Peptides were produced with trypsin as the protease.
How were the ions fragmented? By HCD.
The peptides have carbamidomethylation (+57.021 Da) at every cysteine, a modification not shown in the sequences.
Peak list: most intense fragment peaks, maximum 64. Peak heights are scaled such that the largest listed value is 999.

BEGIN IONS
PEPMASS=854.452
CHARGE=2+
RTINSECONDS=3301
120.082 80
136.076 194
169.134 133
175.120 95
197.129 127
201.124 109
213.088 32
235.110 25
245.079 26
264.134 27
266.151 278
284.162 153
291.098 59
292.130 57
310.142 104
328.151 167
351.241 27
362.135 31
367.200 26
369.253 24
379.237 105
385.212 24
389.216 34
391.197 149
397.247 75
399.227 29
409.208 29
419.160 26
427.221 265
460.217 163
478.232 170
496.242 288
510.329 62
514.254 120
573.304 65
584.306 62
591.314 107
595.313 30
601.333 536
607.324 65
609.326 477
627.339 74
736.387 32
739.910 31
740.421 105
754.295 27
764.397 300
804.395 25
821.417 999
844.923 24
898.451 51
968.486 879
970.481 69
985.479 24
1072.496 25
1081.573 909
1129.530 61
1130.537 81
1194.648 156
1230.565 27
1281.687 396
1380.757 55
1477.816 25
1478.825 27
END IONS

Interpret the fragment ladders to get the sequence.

For the precursor at m/z 854.452 in charge state 2+, the neutral mass is 1706.889 Da.

y-ion series, C-terminus onward, starting at 19.018 (water plus a proton):
y1 175.120: +156.102 = R
y3 391.197: +216.077 = a gap (could be D + T, or E + S, in either order)
y5 601.333: +210.136 = a gap (could be L/I + P, in either order)
y6 764.397: +163.064 = Y
y7 821.417: +57.020 = G
y8 968.486: +147.069 = F
y9 1081.573: +113.087 = L/I
y10 1194.648: +113.075 = L/I
y11 1281.687: +87.039 = S
y12 1380.757: +99.070 = V
y13 1477.816: +97.059 = P
Delta (MH+ - last y): 230.08 = a gap (could be E + T, in either order)

b ladder, starting at 1.007 for a proton, read from the N-terminus:
b 328.151: +327.144 = an unresolved gap
b 427.221: +99.070 = V
b 514.254: +87.033 = S
b 627.339: +113.085 = L/I
b 740.421: +113.082 = L/I

Partial sequence: [gap 230.08]PVSLLFGY[gap 210.136][gap 216.077]R. Mass does not tell L from I, so L stands for either.

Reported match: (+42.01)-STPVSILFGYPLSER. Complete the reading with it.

The gap of 230.08 is (+42.01)-ST, calculated 230.090.
The gap of 210.136 is PL, calculated 210.137.
The gap of 216.077 is SE, calculated 216.075.
Total: 1706.888 Da calculated, 1706.889 Da from the precursor.

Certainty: 99%
Labelled peaks: immonium F 120.082; immonium Y 136.076; int. PV-CO 169.134; y1 175.120; int. PV 197.129; int. SI 201.124; b2-H2O 213.088; int. PVS-H2O 266.151; int. PVS 284.162; b3-H2O 310.142; b3 328.151; int. TPVS 385.212; y3 391.197; int. PVSI 397.247; a4 399.227; b4-H2O 409.208; b4 427.221; b5-H2O 496.242; int. PVSIL 510.329; b5 514.254; y5-NH3 584.306; y5 601.333; b6-H2O 609.326; b6 627.339; b7 740.421; y6 764.397; y7-NH3 804.395; y7 821.417; y8 968.486; y9 1081.573; y10 1194.648; y11 1281.687; y12 1380.757; y13 1477.816; y13 13C 1478.825